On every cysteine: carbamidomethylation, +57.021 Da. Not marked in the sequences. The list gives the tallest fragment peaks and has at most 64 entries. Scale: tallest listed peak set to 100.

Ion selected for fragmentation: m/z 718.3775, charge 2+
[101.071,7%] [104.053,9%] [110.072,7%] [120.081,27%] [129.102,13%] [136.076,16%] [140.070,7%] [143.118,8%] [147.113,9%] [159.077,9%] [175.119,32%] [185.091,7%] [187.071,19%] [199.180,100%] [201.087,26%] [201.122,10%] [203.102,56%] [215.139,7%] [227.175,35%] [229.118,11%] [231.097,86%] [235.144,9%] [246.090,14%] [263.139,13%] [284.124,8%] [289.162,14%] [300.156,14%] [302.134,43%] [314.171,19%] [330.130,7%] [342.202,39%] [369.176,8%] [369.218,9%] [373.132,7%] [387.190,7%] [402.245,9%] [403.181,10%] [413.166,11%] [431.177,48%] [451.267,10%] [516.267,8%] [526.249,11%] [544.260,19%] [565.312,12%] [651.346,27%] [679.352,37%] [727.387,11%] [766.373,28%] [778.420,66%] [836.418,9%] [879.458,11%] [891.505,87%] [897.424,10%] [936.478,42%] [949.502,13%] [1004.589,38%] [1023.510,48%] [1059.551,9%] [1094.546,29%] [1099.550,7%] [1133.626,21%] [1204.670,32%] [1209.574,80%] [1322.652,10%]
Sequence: ILDASGLDAELYR (99%)
Modifications: none
Formula: C63H102N16O22
Theoretical neutral mass: 1434.7355 Da
Matched intensity: 37%
Backbone bonds with an ion: 10 of 12
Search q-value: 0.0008
Taxon: Psylliodes chrysocephalus
Order not shown by the fragments: A9-E10, L11-Y12
Assignments: 136.08 (imm Y); 175.12 (y1); 199.18 (a2); 227.18 (b2); 300.16 (int LDA); 314.17 (int AEL); 342.20 (b3); 387.19 (int LDAS); 451.27 (y3); 651.35 (y5); 766.37 (y6); 879.46 (y7); 936.48 (y8); 1023.51 (y9); 1094.55 (y10); 1209.57 (y11); 1322.65 (y12)
Probable second peptide in the scan: TEAEIIVNYLNR (2+), giving 231.10 (b2); 289.16 (y2); 302.13 (b3); 402.25 (y3); 431.18 (b4); 544.26 (b5); 565.31 (y4); 679.35 (y5); 778.42 (y6); 891.51 (y7); 1004.59 (y8); 1133.63 (y9); 1204.67 (y10)

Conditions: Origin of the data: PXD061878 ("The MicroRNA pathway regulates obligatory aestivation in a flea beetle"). Source organism: Psylliodes chrysocephalus. Enzymatic digestion was performed using trypsin. MS/MS on Q Exactive, fragmentation by HCD.